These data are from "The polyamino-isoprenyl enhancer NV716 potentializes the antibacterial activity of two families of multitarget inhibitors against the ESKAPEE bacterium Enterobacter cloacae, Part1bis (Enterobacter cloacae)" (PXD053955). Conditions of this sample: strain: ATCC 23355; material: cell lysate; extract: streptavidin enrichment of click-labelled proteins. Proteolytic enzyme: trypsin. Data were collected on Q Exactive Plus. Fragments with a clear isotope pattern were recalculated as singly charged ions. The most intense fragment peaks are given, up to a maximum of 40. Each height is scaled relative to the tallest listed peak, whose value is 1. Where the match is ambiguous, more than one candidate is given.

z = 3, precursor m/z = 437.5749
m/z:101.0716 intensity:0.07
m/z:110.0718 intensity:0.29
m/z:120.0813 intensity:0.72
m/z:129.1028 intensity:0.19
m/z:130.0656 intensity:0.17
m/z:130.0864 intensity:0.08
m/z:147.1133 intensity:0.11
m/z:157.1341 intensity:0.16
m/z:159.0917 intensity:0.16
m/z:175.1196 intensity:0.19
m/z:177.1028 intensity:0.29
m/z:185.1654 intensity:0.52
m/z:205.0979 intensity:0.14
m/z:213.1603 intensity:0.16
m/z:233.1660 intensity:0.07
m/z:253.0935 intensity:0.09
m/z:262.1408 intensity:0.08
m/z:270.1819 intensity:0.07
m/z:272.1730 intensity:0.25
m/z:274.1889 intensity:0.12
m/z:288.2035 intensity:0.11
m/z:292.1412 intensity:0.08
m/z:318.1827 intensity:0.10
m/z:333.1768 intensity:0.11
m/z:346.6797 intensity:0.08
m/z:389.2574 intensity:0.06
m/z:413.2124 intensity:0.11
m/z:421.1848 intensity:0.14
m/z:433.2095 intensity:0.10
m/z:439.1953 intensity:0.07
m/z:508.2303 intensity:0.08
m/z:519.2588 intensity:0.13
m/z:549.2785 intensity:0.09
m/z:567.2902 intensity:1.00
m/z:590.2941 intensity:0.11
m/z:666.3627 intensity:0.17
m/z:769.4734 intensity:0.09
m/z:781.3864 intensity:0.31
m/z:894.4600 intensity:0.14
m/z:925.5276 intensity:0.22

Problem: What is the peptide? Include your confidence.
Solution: VLGFIDVPGHEK (prob. 99%)

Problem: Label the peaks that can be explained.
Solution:
110.0718  imm(H)
120.0813  imm(F)
129.1028  y1-H2O
130.0864  y1-NH3
147.1133  y1
177.1028  internal GF-CO
185.1654  a2
205.0979  internal GF
213.1603  b2
270.1819  b3
292.1412  internal PGH
318.1827  internal LGF
413.2124  y3
421.1848  internal PGHE
433.2095  internal GFID
549.2785  y5-H2O
567.2902  y5
666.3627  y6
781.3864  y7

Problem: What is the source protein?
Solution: Selenocysteine-specific elongation factor (selB, A0A157GR36), residues 52 to 63 (not unique: other genes encoding it, 7).